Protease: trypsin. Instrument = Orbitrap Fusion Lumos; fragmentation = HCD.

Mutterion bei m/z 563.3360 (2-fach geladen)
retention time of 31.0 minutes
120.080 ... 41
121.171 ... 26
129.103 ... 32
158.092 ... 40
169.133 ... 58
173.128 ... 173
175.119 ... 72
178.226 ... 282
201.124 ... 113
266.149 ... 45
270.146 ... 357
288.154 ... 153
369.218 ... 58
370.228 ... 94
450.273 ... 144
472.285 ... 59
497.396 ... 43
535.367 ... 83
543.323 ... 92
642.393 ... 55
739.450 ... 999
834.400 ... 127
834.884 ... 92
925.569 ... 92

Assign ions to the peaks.
158.092,y1-17
173.128,a2
175.119,y1
201.124,b2
270.146,b3-18
288.154,b3
369.218,b4-18
370.228,y7(2+)
472.285,y4
543.323,y5
642.393,y6
739.450,y7

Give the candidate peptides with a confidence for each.
* SLSVPVAPTVR (0.99)

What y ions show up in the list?
y1, y4, y5, y6 and y7.

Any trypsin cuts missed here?
No missed cleavages.

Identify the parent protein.
Allophycocyanin subunit beta-18 (apcF, Q1XDS1, Pyropia yezoensis), residues 119 to 129 (shared; other genes: 1).